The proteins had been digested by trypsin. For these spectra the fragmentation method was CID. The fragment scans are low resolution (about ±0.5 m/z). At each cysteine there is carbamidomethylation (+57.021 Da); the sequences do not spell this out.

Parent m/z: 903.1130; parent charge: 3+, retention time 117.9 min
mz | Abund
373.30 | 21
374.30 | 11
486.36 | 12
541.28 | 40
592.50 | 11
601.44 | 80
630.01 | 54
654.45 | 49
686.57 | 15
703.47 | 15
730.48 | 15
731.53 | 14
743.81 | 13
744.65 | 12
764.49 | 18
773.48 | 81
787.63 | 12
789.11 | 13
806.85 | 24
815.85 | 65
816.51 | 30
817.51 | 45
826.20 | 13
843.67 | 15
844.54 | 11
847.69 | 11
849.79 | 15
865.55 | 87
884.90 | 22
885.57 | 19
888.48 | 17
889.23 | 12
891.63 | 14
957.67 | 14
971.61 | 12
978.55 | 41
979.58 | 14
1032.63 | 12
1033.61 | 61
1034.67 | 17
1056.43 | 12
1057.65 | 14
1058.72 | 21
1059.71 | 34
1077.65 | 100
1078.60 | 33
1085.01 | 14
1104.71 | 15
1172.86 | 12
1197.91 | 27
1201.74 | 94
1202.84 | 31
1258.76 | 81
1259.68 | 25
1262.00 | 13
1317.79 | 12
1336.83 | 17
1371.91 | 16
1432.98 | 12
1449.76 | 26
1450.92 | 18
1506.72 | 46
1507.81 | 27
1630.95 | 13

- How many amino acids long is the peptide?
  Its length is 24 residues.

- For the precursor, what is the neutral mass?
  Multiplying (m/z − 1.00728) by 3 gives a neutral mass of 2706.317 Da.

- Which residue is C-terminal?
  It is arginine (R).

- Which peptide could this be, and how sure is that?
  YK[Label:13C(6)15N(2)]ADESYLVGSDLGPAESYLNIER[Label:13C(6)15N(4)]
Posterior probability: 0.99

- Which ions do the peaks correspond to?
  y4: 541.28
y5: 654.45
y6: 817.51
y8: 1033.61
y9: 1104.71
y10: 1201.74
y10^2: 601.44
y11: 1258.76
y11^2: 630.01
y12: 1371.91
y12^2: 686.57
y13^2: 743.81
y14^2: 787.63
y15: 1630.95
y15^2: 815.85
b4: 486.36
b8: 978.55
b9: 1077.65
b12: 1336.83
b13: 1449.76
b14: 1506.72
b22^2: 1197.91
y16^2 or b7: 865.55
b8+i: 979.58
y8+i: 1034.67
b9+i: 1078.60
y10+i: 1202.84
y11+i: 1259.68
b13+i: 1450.92
b14+i: 1507.81

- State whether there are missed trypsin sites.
  There are none.

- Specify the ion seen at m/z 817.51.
  At m/z 817.51: y6, corresponding to the last 6 residues (YLNIER), charge 1+.

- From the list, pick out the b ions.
  b4, b8, b9, b12, b13, b14 and b22.

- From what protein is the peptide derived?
  Pyruvate carboxylase (pycA, A0A0H3JRU9), residues 45 to 68.